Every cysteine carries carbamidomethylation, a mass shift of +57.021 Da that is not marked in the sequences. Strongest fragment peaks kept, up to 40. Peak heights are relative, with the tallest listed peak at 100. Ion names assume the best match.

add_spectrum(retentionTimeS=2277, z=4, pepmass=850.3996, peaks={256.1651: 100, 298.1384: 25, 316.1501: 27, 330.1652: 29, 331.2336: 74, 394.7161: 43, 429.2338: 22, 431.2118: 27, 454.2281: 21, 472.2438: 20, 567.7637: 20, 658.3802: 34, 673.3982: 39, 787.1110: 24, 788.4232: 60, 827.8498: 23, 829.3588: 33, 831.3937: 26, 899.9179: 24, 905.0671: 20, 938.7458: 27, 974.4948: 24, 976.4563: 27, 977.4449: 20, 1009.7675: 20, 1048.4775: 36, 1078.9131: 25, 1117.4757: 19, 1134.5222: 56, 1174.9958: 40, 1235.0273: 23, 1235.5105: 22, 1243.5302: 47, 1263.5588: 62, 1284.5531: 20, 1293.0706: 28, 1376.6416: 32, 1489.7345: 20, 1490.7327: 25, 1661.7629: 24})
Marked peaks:
256.1651 → b2
298.1384 → int. VTD-H2O
316.1501 → int. VTD
330.1652 → int. TDL
331.2336 → y3
394.7161 → y7++
429.2338 → y4-NH3
431.2118 → int. TDLT
454.2281 → b4-H2O
472.2438 → b4
567.7637 → y10++
673.3982 → y6
788.4232 → y7
829.3588 → y21+++
831.3937 → y15++
899.9179 → y16++
905.0671 → y23+++
938.7458 → y24+++
974.4948 → y9
976.4563 → y25+++
1048.4775 → y27+++
1117.4757 → y10-NH3
1134.5222 → y10
1174.9958 → y20++
1235.0273 → y21-NH3++
1243.5302 → y21++
1263.5588 → y11
1284.5531 → y22-NH3++
1293.0706 → y22++
1376.6416 → y12
1489.7345 → y13
1490.7327 → y13 iso1
1661.7629 → y15
Candidates:
* [Carbamyl]-LVTDLTKVHTECCHGDLLECADDRADLAK, very high
Elemental formula: C139H228N42O51S3
Bond coverage: 17 of 28
Protein match: Albumin (ALB, P02768)
Protein positions: 258-286

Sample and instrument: Organism: Homo sapiens. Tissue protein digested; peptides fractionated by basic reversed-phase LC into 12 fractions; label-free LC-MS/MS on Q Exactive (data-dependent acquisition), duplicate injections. Sample details: material: lung tissue; clinical group: lung squamous cell carcinoma tumor; method: label-free LC-MS/MS, Q Exactive, basic reversed-phase fractionation; fraction: bRPLC fraction 04. The protease here was trypsin. Fragmentation = HCD.